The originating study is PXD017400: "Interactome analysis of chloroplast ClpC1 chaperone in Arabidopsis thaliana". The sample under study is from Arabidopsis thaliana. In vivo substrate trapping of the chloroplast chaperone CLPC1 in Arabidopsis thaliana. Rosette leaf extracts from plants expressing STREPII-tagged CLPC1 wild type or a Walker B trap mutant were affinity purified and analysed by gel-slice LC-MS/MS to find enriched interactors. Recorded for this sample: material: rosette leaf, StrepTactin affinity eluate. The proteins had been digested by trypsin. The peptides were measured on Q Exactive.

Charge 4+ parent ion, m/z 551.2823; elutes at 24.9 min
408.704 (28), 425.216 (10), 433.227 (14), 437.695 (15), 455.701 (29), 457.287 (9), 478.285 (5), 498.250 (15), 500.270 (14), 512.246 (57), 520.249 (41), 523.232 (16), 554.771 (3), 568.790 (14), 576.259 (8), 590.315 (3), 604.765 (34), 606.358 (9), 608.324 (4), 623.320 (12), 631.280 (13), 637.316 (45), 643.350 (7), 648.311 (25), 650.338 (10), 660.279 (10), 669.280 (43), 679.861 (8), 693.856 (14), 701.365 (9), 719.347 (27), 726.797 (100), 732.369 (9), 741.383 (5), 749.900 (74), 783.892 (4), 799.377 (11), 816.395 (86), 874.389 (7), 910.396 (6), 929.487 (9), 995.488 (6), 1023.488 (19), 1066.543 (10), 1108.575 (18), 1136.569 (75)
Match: DRHNIC[+57.0215]NLIHLPAQSGNSR [0.99]
Molecular formula: C90H148N34O29S
Share of listed intensity explained: 57%
Peak identities:
816.395,y8
1136.569,b9
512.246,b8(2+)
637.316,b10(2+)
520.249,y5
455.701,b7(2+)
408.704,y8(2+)
719.347,y7
648.311,y6
1023.488,b8
1108.575,a9
523.232,b4
693.856,b11(2+)
568.790,b9(2+)
631.280,y6-17
799.377,y8-17
1066.543,y10
425.216,b10(3+)
929.487,y9
995.488,a8
910.396,b7
783.892,y14(2+)
590.315,y11(2+)